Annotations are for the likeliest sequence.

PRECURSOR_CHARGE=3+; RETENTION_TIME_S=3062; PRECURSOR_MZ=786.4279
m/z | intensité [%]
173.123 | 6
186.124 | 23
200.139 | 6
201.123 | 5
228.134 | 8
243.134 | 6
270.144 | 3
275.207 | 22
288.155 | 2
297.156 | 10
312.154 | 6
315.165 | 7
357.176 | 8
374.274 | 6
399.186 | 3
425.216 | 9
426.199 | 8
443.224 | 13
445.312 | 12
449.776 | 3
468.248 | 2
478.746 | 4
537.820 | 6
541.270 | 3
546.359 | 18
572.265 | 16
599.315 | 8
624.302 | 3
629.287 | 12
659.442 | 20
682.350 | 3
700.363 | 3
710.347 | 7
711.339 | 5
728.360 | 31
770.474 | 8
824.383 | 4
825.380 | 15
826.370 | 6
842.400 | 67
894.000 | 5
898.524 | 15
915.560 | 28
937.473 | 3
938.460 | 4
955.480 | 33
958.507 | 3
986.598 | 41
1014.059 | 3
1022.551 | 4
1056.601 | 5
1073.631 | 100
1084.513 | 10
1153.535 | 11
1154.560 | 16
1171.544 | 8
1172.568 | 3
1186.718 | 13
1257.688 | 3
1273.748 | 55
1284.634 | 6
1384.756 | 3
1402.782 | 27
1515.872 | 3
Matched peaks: 1073.631 -> y10, 842.400 -> b8, 1273.748 -> y12, 986.598 -> y9, 955.480 -> b9, 728.360 -> b7, 915.560 -> y8, 1402.782 -> y13, 186.124 -> int GK, 275.207 -> y2, 659.442 -> y6, 546.359 -> y5, 572.265 -> b5, 825.380 -> b8-NH3, 898.524 -> y8-NH3, 1186.718 -> y11, 443.224 -> b4, 445.312 -> y4, 629.287 -> b6, 1153.535 -> b11-H2O, 297.156 -> b3-H2O, 1084.513 -> b10, 425.216 -> b4-H2O, 426.199 -> b4-NH3, 228.134 -> int NI, 1171.544 -> b11, 770.474 -> y7-NH3, 357.176 -> int NIE, 710.347 -> b7-H2O, 315.165 -> b3, 374.274 -> y3, 1284.634 -> b12, 243.134 -> int IE, 200.139 -> int NI-CO, 1056.601 -> y10-NH3, 201.123 -> int SL, 824.383 -> b8-H2O, 938.460 -> b9-NH3, 700.363 -> a7, 1515.872 -> y14, 449.776 -> y8-NH3++, 937.473 -> b9-H2O, 270.144 -> int SLS-H2O, 288.155 -> int SLS
Matches:
1. (ac)-SGKQEGVNIESLSAQQLTAVKK (0.99)
Mods: acetylation on the N-terminus | Theoretical neutral mass: 2356.2598 Da | Share of listed intensity explained: 88% | Bonds covered: 17 of 21 | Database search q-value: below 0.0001 | From protein: Prefoldin subunit 5 (SMACR_00487, A0A8S9A386) | Residues: 2-23 | Taxon: Sordaria macrospora | Measured neutral mass: 2356.262 Da

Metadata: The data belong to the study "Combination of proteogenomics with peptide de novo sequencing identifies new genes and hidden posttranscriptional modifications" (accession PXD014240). Derived from Sordaria macrospora. Experimental condition: strain: R19027 (wild type); genotype: wild type; genome: PRJNA391581; material: mycelium; time: 7 days; medium: BMM liquid medium; method: trypsin digestion, pH 8. Proteolysis was carried out with trypsin.